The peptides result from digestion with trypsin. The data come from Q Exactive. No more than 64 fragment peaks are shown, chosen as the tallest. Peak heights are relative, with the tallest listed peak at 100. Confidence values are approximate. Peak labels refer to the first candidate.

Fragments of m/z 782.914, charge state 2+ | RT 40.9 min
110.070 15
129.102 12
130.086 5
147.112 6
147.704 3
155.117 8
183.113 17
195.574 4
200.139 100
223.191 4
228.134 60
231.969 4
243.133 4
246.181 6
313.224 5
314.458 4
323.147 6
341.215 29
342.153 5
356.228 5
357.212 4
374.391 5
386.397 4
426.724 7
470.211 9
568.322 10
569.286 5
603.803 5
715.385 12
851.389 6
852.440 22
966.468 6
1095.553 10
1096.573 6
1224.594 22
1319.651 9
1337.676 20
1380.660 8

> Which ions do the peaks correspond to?
110.070,imm(H)
129.102,y1-18
130.086,y1-17
147.112,y1
200.139,a2
228.134,b2
243.133,int(LE)
246.181,y2
313.224,a3
341.215,b3
342.153,int(HFG)
356.228,y3-18
357.212,y3-17
426.724,y7^2
470.211,int(FGHQ)
568.322,y5
603.803,y11-18^2
715.385,y6
852.440,y7
1095.553,y10
1224.594,y11
1319.651,b12
1337.676,y12

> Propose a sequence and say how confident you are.
NLLESGVHFGHQVK
How sure: confident
Not ruled out: none

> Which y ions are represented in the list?
y1, y2, y5, y6, y7, y10, y11 and y12.

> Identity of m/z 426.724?
m/z 426.724, ion y7^2, the last 7 residues (HFGHQVK), charge 2+.

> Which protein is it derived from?
Small ribosomal subunit protein uS2 (rpsB, A0A1H9J646, Treponema bryantii), residues 8 to 21 (not unique: other genes encoding it, 2).